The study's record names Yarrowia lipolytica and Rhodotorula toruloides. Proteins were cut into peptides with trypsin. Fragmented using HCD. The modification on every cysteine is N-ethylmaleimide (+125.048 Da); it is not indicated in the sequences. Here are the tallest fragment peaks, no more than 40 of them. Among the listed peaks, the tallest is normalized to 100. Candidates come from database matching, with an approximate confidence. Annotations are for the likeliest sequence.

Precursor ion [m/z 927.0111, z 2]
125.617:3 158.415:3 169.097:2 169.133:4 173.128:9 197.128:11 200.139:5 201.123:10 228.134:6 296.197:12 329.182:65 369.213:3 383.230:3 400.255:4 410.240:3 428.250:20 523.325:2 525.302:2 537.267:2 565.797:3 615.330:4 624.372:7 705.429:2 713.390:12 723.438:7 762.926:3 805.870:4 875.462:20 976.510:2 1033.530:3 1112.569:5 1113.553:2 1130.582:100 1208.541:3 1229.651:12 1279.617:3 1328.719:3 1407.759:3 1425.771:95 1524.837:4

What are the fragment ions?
{"y4": 537.267, "y8": 875.462, "y9": 976.510, "y10": 1033.530, "y11": 1130.582, "y11^2": 565.797, "y12": 1229.651, "y12^2": 615.330, "y13": 1328.719, "y14": 1425.771, "y14^2": 713.390, "y15": 1524.837, "y15^2": 762.926, "b2": 201.123, "b3": 329.182, "b4": 428.250, "b5": 525.302, "b6": 624.372, "b7": 723.438, "y11-H2O": 1112.569, "y11-NH3": 1113.553, "y14-H2O": 1407.759, "b4-H2O": 410.240, "b7-H2O": 705.429, "a2": 173.128, "a4": 400.255, "int VP-CO": 169.133, "int VP": 197.128, "int QV-CO": 200.139, "int QV": 228.134, "int VPV": 296.197}

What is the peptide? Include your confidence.
1. SIQVPVVPGTPGAIENFK [99%]

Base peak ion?
Identity of m/z 1130.582: y11 - the last 11 residues (PGTPGAIENFK), charge 1+.

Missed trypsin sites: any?
No.

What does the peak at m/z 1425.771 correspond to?
m/z 1425.771 is identified as y14, representing the last 14 residues (PVVPGTPGAIENFK), charge 1+.